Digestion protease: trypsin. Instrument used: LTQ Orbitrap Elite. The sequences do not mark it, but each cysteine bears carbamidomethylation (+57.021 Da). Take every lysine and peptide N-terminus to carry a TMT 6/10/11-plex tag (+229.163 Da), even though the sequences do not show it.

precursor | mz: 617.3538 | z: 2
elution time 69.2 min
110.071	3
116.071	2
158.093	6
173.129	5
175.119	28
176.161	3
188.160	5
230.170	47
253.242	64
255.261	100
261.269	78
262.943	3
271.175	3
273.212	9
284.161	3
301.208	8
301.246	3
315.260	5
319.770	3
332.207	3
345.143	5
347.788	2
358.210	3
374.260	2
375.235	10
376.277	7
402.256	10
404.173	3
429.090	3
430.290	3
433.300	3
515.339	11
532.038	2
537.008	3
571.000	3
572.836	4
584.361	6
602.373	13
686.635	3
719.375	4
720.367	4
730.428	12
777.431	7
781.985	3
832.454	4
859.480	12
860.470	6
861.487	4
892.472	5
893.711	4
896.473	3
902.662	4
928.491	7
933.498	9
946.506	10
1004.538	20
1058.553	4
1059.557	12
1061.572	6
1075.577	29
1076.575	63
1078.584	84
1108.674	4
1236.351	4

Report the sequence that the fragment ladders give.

With a charge of 2+, the precursor at m/z 617.3538 amounts to 1232.693 Da as a neutral molecule.

Series: y; read from: C-terminus; start: water plus a proton (19.018):
y1 175.119: +156.101 = R
y3 375.235: +200.116 = a gap (could be L/I + S, or T + V, in either order)
y 719.375: +344.140 = a gap (residues unknown)
y 832.454: +113.079 = L/I
y 933.498: +101.044 = T
MH+ exceeds the last y ion by 300.20, corresponding to A with the terminal +229.16

Take a proton (1.007) as the start and read the b series from the N-terminus:
b1 301.208: +300.201 = A with the terminal +229.16
b2 402.256: +101.048 = T
b3 515.339: +113.083 = L/I
b4 602.373: +87.034 = S
b5 730.428: +128.055 = Q
b6 859.480: +129.052 = E
b7 946.506: +87.026 = S
Delta (MH+ - H2O - last b): 269.18 = a gap (could be L/I + R, in either order)

Across the two ladders, b 946.506 to the complement of y 175.119: 113.08 = L/I

The peptide ATISQESLR is the match, with a theoretical mass of 1232.693 Da. Telling L from I takes more than these masses.

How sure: almost certain
Fragment annotation:
y1	175.119
y3	375.235
y6	719.375
y7	832.454
y8	933.498
b1	301.208
b2	402.256
b3	515.339
b4	602.373
b5	730.428
b6	859.480
b7	946.506
y1-NH3	158.093
y2-NH3	271.175
y3-NH3	358.210
b4-H2O	584.361
b7-H2O	928.491
a1	273.212
a2	374.260
internal SQE	345.143
whole tag	230.170